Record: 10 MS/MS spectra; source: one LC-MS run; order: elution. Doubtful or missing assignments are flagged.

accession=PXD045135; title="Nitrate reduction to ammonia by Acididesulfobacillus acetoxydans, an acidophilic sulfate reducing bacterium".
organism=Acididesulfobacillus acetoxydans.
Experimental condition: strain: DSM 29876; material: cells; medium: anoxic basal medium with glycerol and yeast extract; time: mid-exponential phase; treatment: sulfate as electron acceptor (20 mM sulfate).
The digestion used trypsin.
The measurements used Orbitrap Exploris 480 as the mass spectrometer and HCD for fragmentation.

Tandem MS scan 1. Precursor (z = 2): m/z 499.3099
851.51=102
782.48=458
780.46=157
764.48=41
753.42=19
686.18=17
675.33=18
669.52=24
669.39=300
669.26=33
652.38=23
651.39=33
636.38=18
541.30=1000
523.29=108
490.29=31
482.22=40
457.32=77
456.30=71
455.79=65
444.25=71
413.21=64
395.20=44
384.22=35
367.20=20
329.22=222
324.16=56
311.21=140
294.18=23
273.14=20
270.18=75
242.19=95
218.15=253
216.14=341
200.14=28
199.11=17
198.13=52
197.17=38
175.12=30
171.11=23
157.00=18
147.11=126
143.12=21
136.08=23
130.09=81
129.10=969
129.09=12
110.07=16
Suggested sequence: SKLKPPEAK (near certain)
Modifications: none
Elemental formula: C45H80N12O13
Monoisotopic mass: 996.5968 Da
Neutral mass: 996.605 Da
Peak identities: 541.30 (y5), 129.10 (y1-H2O), 782.48 (y7), 216.14 (b2), 669.39 (y6), 218.15 (y2), 329.22 (b3), 780.46 (b7), 311.21 (b3-H2O), 147.11 (y1), 523.29 (y5-H2O), 851.51 (b8), 242.19 (KL internal), 130.09 (y1-NH3), 457.32 (b4), 444.25 (y4), 455.79 (y8^2+), 324.16 (PPE internal), 198.13 (b2-H2O), 395.20 (PPEA internal), 764.48 (y7-H2O), 651.39 (y6-H2O), 200.14 (y2-H2O), 652.38 (y6-NH3), 199.11 (b2-NH3)

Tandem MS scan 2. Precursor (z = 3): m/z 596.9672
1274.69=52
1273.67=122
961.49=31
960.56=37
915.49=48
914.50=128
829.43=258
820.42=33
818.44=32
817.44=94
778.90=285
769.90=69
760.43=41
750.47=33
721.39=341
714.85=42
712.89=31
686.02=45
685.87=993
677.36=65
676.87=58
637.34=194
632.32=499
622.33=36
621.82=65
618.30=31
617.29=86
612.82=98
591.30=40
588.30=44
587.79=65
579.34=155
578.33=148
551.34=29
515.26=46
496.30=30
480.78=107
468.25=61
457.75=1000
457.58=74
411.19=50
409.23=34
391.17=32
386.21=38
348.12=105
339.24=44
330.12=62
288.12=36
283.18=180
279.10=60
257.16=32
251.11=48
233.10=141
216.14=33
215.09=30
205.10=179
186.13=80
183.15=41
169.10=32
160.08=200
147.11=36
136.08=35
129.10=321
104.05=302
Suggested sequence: MTDAPPTDVRKTEAEK (very likely)
Modifications: none
Elemental formula: C74H125N21O28S
Monoisotopic mass: 1787.8724 Da
Neutral mass: 1787.880 Da
Peak identities: 685.87 (y12^2+), 721.39 (y13^2+), 129.10 (y1-H2O), 104.05 (imm M), 778.90 (y14^2+), 829.43 (y15^2+), 637.34 (y11^2+), 205.10 (a2), 233.10 (b2), 1273.67 (y11), 480.78 (y8^2+), 348.12 (b3), 769.90 (y14-H2O^2+), 677.36 (y12-NH3^2+), 330.12 (b3-H2O), 676.87 (y12-H2O^2+), 411.19 (PPTD internal), 591.30 (p-NH3^3+), 960.56 (y8), 288.12 (TDA internal), 147.11 (y1), 820.42 (y15-H2O^2+), 169.10 (AP internal), 215.09 (b2-H2O)

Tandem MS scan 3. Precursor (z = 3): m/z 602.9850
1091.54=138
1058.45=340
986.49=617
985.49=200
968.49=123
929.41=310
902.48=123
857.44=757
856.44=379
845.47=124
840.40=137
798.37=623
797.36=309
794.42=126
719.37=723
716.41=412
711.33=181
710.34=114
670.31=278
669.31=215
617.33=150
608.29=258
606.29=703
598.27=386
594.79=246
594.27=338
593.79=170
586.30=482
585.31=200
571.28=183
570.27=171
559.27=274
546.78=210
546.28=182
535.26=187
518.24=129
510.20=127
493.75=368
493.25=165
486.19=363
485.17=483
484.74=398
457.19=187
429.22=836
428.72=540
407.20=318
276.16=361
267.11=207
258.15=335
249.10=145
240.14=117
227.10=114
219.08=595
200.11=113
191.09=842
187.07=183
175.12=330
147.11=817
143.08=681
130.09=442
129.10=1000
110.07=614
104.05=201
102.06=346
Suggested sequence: KPVYEVPEATM[Oxidation]AAEKK (very likely)
Modifications: oxidation on M11
Elemental formula: C80H131N19O26S
Monoisotopic mass: 1805.9233 Da
Neutral mass: 1805.933 Da
Peak identities: 129.10 (y1-H2O), 147.11 (y1), 130.09 (y1-NH3), 716.41 (b6), 102.06 (imm E), 546.78 (y10^2+ isotope), 104.05 (imm M), 546.28 (y10^2+), 617.33 (b5), 1091.54 (y10), 794.42 (y7)
Likely interfering peptide: SMEHLAQMEK, 2+, precursor 602.28. Ions: 219.08 (b2), 276.16 (y2), 407.20 (y3), 535.26 (y4), 598.27 (b5), 606.29 (y5), 669.31 (b6), 856.44 (y7), 985.49 (y8)

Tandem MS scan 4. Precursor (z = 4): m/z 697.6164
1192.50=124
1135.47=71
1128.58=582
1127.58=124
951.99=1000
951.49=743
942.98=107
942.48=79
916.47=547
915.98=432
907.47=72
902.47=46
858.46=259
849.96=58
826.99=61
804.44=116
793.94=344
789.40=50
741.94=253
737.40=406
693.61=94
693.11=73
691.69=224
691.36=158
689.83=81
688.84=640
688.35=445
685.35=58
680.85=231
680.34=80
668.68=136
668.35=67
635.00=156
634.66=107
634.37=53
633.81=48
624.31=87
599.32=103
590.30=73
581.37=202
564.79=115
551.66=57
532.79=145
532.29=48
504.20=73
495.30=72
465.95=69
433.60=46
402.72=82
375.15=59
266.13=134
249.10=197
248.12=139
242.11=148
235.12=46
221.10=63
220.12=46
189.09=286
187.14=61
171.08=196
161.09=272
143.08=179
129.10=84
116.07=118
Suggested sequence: RQFEESADGDGLSPHPGAARPVLRPK (toss-up)
Neutral mass: 2786.436 Da
Peak identities: 741.94 (y14^2+), 581.37 (y11^2+), 1192.50 (b11), 129.10 (y1-H2O), 693.11 (p-H2O^4+), 1135.47 (b10), 465.95 (y13^3+), 826.99 (y16^2+), 551.66 (y16^3+), 433.60 (y12^3+)

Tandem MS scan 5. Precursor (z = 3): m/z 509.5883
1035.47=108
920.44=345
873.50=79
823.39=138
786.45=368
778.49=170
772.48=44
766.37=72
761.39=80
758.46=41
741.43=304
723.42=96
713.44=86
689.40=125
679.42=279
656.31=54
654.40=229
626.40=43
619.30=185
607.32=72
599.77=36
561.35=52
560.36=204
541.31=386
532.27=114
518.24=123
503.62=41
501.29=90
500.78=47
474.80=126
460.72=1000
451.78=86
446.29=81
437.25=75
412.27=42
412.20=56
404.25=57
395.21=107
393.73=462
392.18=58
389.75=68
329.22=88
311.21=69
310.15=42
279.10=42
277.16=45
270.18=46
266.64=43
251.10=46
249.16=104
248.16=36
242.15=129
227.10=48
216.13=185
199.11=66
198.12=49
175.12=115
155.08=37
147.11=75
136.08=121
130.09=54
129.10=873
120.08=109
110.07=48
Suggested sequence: SKLYDPGFSHGYR (near certain)
Modifications: none
Elemental formula: C70H99N19O20
Monoisotopic mass: 1525.7314 Da
Neutral mass: 1525.743 Da
Peak identities: 460.72 (y8^2+), 920.44 (y8), 216.13 (b2), 619.30 (y5), 823.39 (y7), 518.24 (y9^2+), 136.08 (imm Y), 175.12 (y1), 532.27 (y4), 120.08 (imm F), 1035.47 (y9), 395.21 (y3), 329.22 (b3), 761.39 (b7), 766.37 (y6), 607.32 (b5), 311.21 (b3-H2O), 199.11 (b2-NH3), 392.18 (LYD internal), 412.20 (y7^2+), 656.31 (y11^2+), 198.12 (b2-H2O), 110.07 (imm H), 266.64 (y4^2+), 310.15 (y5^2+), 599.77 (y10^2+)
Likely interfering peptide: AGLVFKGVTK, 2+, precursor 510.32. Ions: 147.11 (y1), 242.15 (b3), 248.16 (y2), 404.25 (y4), 679.42 (y6), 772.48 (b8), 778.49 (y7)

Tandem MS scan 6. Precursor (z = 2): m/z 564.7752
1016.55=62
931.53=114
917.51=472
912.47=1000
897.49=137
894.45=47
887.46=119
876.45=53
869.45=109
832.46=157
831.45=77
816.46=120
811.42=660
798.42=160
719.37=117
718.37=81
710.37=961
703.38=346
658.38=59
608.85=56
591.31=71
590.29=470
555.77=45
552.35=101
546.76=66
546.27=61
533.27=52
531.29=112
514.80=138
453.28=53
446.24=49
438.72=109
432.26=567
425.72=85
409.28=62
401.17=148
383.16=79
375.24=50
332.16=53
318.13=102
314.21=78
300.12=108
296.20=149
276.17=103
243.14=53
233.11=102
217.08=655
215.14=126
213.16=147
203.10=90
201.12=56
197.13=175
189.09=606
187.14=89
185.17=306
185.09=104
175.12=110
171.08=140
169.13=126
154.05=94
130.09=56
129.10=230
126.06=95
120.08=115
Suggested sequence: SETTFMGVTR (near certain)
Modifications: none
Elemental formula: C47H77N13O17S
Monoisotopic mass: 1127.5281 Da
Neutral mass: 1127.536 Da
Peak identities: 912.47 (y8), 710.37 (y6), 811.42 (y7), 217.08 (b2), 189.09 (a2), 432.26 (y4), 401.17 (b4-H2O), 120.08 (imm F), 300.12 (b3-H2O), 185.09 (TT-H2O internal), 276.17 (y2), 318.13 (b3), 203.10 (TT internal), 546.27 (y5-NH3), 201.12 (VT internal), 375.24 (y3), 894.45 (y8-H2O), 555.77 (p-H2O^2+)
Likely interfering peptide: IVTLLGSNGAGK, 2+, precursor 565.34. Ions: 213.16 (b2), 314.21 (b3), 446.24 (y5), 590.29 (y7), 703.38 (y8), 816.46 (y9), 917.51 (y10)

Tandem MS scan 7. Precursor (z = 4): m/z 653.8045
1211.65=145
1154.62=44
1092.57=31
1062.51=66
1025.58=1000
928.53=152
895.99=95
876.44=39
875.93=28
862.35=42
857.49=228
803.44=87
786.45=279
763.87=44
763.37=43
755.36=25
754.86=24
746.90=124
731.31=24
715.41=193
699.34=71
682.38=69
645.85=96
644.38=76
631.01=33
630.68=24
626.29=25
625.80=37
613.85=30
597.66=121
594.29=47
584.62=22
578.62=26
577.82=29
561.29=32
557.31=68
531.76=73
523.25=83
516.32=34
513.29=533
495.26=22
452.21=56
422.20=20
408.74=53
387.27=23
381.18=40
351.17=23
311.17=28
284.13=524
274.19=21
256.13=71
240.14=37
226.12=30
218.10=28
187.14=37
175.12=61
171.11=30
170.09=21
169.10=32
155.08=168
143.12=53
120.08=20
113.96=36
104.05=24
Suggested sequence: EHPGYFMPQQFENGANPEAHRR (very likely)
Modifications: none
Elemental formula: C114H162N36O34S
Monoisotopic mass: 2611.1775 Da
Neutral mass: 2611.189 Da
Peak identities: 699.34 (y12^2+), 175.12 (y1), 763.87 (y13^2+ isotope), 763.37 (y13^2+), 862.35 (b7), 876.44 (y15^2+ isotope), 625.80 (y11^2+), 561.29 (y10^2+), 875.93 (y15^2+), 755.36 (y13-NH3^2+ isotope), 754.86 (y13-NH3^2+), 731.31 (b6), 104.05 (imm M), 495.26 (y9-H2O^2+), 120.08 (imm F)

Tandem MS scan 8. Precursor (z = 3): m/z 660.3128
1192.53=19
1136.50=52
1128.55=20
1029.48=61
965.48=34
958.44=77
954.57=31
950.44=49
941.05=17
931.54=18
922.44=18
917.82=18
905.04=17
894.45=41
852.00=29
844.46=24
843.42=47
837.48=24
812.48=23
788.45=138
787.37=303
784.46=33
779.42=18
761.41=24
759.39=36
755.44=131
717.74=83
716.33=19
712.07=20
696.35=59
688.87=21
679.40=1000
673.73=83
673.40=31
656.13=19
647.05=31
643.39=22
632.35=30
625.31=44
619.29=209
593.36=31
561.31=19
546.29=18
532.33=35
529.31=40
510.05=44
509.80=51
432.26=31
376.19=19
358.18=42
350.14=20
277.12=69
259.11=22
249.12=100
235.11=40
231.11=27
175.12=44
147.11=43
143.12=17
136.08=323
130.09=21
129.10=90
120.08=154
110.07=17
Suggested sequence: RFEADPAYADFATMM[Oxidation]VK (toss-up); RFEADPAYADFATM[Oxidation]MVK (long shot)
Neutral mass: 1977.917 Da
Peak identities under the best match: 136.08 (imm Y), 787.37 (b7), 619.29 (b5), 120.08 (imm F), 129.10 (y1-H2O), 958.44 (y8), 1029.48 (y9), 696.35 (y6), 1136.50 (b10), 950.44 (b8), 843.42 (y7), 625.31 (y5), 147.11 (y1), 965.48 (y9-CH4SO), 632.35 (y6-CH4SO), 130.09 (y1-NH3), 350.14 (YAD internal), 1128.55 (y10-CH4SO), 561.31 (y5-CH4SO), 1192.53 (y10), 716.33 (b6), 376.19 (y3-NH3), 779.42 (y7-CH4SO), 922.44 (a8)

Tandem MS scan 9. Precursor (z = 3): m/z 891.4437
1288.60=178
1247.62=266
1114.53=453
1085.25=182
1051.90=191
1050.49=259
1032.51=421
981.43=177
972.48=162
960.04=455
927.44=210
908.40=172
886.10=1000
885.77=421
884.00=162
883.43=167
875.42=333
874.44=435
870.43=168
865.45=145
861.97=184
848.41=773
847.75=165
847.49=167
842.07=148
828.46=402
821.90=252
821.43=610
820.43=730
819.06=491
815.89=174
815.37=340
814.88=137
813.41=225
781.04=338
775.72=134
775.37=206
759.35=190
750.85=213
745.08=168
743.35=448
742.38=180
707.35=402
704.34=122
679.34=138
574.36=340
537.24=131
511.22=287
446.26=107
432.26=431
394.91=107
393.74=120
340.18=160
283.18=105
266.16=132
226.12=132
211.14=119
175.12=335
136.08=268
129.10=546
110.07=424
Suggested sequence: [Gln->pyro-Glu]-QERNPVIPDASGHDEWFHKLNSL (very likely)
Modifications: cyclisation to pyroglutamate on the N-terminus
Elemental formula: C119H174N34O37
Monoisotopic mass: 2671.2779 Da
Neutral mass: 2671.309 Da
Peak identities: 886.10 (p-NH3^3+ isotope), 820.43 (b7), 110.07 (imm H), 885.77 (p-NH3^3+), 1032.51 (b9), 707.35 (b6), 574.36 (y5), 511.22 (b4), 1247.62 (b12), 981.43 (b17^2+), 814.88 (b15^2+), 704.34 (y11-H2O^2+), 446.26 (y4)

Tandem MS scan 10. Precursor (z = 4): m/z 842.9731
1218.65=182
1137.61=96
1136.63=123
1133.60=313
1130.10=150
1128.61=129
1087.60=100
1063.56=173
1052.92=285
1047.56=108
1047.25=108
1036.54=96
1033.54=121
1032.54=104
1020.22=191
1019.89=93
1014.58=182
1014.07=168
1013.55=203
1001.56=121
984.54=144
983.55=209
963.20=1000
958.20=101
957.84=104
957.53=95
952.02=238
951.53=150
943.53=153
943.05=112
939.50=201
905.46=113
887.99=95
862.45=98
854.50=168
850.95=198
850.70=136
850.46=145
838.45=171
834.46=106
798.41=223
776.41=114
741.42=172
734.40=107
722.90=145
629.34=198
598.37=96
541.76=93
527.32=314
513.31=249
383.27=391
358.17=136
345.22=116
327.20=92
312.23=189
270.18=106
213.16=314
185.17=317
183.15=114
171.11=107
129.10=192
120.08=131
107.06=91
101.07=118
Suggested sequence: IVVAVPGGLKDFFPEIVKANLQKEFPSGNVR (very likely)
Modifications: none
Elemental formula: C157H250N40O42
Monoisotopic mass: 3367.8656 Da
Neutral mass: 3367.863 Da
Peak identities: 963.20 (y26^3+), 383.27 (b4), 185.17 (a2), 213.16 (b2), 1052.92 (y29^3+), 1013.55 (y18^2+), 629.34 (y6), 1020.22 (y28^3+ isotope), 312.23 (b3), 358.17 (SGNV internal), 120.08 (imm F), 1033.54 (y9), 101.07 (imm Q), 776.41 (y7), 905.46 (y8), 270.18 (VVA internal), 1019.89 (y28^3+)